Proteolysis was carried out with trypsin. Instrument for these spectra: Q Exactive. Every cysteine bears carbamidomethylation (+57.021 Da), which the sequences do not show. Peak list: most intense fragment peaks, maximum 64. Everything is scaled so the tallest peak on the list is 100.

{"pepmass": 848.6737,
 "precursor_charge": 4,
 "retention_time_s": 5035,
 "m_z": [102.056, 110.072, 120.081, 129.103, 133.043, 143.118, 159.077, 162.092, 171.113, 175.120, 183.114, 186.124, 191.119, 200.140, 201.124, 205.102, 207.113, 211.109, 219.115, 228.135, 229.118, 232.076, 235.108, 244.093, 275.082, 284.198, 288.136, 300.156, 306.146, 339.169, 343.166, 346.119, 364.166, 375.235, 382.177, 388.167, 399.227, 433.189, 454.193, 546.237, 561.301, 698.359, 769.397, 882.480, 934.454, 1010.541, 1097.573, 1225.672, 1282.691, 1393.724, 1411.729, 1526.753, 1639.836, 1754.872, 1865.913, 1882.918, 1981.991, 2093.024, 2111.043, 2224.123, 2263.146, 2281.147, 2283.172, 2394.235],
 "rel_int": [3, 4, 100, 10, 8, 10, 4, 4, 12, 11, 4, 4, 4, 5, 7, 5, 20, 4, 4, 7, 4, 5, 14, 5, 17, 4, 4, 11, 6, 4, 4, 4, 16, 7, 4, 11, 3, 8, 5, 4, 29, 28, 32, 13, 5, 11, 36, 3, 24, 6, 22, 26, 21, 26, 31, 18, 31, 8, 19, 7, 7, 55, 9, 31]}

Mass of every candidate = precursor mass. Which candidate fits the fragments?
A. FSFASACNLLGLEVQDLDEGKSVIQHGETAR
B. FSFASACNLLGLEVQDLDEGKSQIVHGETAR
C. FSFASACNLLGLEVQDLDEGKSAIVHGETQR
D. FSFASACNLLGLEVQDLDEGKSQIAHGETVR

Final answer: D, FSFASACNLLGLEVQDLDEGKSQIAHGETVR.

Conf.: 0.99
Peaks accounted for: 175.12 (y1); 375.24 (y3); 561.30 (y5); 698.36 (y6); 769.40 (y7); 882.48 (y8); 1010.54 (y9); 1097.57 (y10); 1225.67 (y11); 1282.69 (y12); 1411.73 (y13); 1526.75 (y14); 1639.84 (y15); 1754.87 (y16); 1882.92 (y17); 1981.99 (y18); 2111.04 (y19); 2224.12 (y20); 2281.15 (y21); 2394.24 (y22); 235.11 (b2); 382.18 (b3); 1865.91 (b17); 1393.72 (y13-18); 2093.02 (y19-18); 2263.15 (y21-18); 364.17 (b3-18); 207.11 (a2); 143.12 (internal LG-28); 159.08 (internal AS); 171.11 (internal LG); 183.11 (internal TV-18); 186.12 (internal GK); 191.12 (internal FA-28); 200.14 (internal NL-28); 201.12 (internal TV); 211.11 (internal EV-18); 219.12 (internal FA); 228.14 (internal NL); 229.12 (internal EV); 232.08 (internal AC); 244.09 (internal QD); 275.08 (internal CN); 284.20 (internal LLG); 288.14 (internal SFA-18); 300.16 (internal GLE); 306.15 (internal SFA); 346.12 (internal ACN); 388.17 (internal CNL); 399.23 (internal GLEV); 102.06 (imm E); 110.07 (imm H); 120.08 (imm F); 133.04 (imm C(cam))